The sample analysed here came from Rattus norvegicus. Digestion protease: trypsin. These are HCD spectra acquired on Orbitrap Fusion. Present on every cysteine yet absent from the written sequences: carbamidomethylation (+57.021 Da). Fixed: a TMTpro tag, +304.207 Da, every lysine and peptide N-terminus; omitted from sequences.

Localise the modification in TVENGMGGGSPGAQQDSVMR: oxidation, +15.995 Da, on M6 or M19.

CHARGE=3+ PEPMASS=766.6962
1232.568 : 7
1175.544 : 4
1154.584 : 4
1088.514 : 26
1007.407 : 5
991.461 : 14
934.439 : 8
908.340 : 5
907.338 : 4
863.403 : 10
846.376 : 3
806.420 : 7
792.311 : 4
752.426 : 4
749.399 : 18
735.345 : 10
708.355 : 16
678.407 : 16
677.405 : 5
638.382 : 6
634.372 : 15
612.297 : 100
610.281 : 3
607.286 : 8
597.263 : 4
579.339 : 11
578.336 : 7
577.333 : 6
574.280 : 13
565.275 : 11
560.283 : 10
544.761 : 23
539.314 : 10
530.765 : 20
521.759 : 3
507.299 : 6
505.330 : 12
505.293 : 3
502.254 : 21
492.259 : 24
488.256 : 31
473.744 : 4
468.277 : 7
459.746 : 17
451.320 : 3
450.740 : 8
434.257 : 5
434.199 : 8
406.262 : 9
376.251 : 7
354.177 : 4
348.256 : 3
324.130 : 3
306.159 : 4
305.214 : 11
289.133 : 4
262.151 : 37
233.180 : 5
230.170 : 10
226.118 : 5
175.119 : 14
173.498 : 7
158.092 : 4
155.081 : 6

Ion(s) y4 at 492.259, y10++ at 544.761 and y10 at 1088.514: match for M6, no match for M19. The answer is M6, corresponding to TVENGM(+15.99)GGGSPGAQQDSVMR.

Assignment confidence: confident
Fragment matches: 175.12 y1 +R | 306.16 y2 +M | 492.26 y4 +SV | 607.29 y5 +D | 735.35 y6 +Q | 863.40 y7 +Q | 934.44 y8 +A | 991.46 y9 +G | 1088.51 y10 +P | 544.76 y10++ | 1175.54 y11 +S | 1232.57 y12 +G | 406.26 b1 +T | 505.33 b2 +V | 634.37 b3 +E | 158.09 y1-NH3 | 289.13 y2-NH3 | 846.38 y7-NH3 | 226.12 int(PGA) | 354.18 int(PGAQ) | 597.26 int(PGAQQD) | 305.21 intact tag